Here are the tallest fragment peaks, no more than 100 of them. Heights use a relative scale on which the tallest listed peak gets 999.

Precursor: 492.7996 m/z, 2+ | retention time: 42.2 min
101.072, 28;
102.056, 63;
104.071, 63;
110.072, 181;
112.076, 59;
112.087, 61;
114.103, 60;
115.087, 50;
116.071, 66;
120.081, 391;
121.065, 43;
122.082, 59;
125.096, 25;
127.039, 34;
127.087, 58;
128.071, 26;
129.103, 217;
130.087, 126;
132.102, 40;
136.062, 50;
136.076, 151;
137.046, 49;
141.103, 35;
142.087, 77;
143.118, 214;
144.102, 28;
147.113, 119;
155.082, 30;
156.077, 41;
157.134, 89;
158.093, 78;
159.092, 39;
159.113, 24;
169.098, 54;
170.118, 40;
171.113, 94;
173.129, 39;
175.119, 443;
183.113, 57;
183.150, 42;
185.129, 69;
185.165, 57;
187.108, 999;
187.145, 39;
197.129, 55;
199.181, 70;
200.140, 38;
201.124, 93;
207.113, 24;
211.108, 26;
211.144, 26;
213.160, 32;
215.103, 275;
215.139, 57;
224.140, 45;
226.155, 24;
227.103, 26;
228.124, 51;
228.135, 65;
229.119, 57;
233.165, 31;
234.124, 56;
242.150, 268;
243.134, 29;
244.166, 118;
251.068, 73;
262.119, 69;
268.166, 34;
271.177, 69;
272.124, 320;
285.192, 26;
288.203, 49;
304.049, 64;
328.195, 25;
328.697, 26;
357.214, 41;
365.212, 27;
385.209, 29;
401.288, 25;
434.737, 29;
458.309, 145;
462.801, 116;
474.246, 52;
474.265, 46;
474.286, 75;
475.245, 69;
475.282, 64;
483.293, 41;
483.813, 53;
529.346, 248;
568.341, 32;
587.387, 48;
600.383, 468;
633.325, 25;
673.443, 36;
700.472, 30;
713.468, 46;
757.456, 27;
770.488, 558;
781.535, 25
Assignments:
y1 +R: 175.119
y2 +L: 288.203
y3 +L: 401.288
y4 +G: 458.309
y5 +A: 529.346
y6 +A: 600.383
y7 +L: 713.468
y8 +G: 770.488
b2 +DV: 215.103
b3 +G: 272.124
b4 +L: 385.209
y1-NH3: 158.093
y2-NH3: 271.177
a2: 187.108
a4: 357.214
int(GL-CO): 143.118
int(LA-CO): 157.134
int(GL): 171.113
int(LA): 185.129
int(GLA): 242.150
imm(R-NH3): 112.087
Proposed peptides:
1. DVGLAAGLLR (medium)
2. DVGLAAGILR (very low)
I/L variants: identical fragment masses.
Neutral mass: 983.585 Da

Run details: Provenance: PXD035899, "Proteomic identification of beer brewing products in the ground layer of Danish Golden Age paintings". Sample details: material: painting ground layer (canvas). Peptides were generated by digestion with trypsin. Fragmentation: HCD; instrument: Q Exactive HF.